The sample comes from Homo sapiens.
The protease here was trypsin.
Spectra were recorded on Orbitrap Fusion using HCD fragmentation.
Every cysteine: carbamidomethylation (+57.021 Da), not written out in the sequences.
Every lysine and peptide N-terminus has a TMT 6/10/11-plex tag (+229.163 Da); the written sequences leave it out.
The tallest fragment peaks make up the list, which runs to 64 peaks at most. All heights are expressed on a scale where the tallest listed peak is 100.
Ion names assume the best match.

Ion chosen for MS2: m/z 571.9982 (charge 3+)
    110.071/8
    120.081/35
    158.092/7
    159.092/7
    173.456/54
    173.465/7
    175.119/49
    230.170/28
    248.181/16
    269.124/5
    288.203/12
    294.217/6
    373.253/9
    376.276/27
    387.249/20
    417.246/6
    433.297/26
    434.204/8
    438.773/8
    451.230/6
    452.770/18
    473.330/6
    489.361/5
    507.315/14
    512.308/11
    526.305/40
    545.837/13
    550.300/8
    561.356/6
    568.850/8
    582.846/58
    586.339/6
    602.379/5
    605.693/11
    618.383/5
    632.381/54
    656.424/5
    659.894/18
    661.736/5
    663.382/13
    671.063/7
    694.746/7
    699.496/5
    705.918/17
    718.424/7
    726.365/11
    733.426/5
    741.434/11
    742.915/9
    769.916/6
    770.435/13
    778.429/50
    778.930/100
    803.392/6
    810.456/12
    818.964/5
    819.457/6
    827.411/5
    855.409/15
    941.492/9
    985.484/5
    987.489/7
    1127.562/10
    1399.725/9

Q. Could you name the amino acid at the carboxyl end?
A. Arginine, R.

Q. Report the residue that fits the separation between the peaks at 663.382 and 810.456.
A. The distance between the peaks is 147.074, which fits the residue mass of phenylalanine (F), 147.068.

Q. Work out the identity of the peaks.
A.
  175.12 y1 +R
  451.23 y3 +FE
  550.30 y4 +V
  663.38 y5 +L
  810.46 y6 +F
  941.49 y7 +M
  1127.56 y9 +GE
  294.22 b1++ +K
  387.25 b3++ +GE
  452.77 b4++ +M
  526.31 b5++ +F
  582.85 b6++ +L
  632.38 b7++ +V
  705.92 b8++ +F
  770.44 b9++ +E
  158.09 y1-NH3
  434.20 y3-NH3
  120.08 imm(F)
  230.17 tag ion

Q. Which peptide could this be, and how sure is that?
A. KGEMFLVFER
Est. probability: 0.99
Could also be: none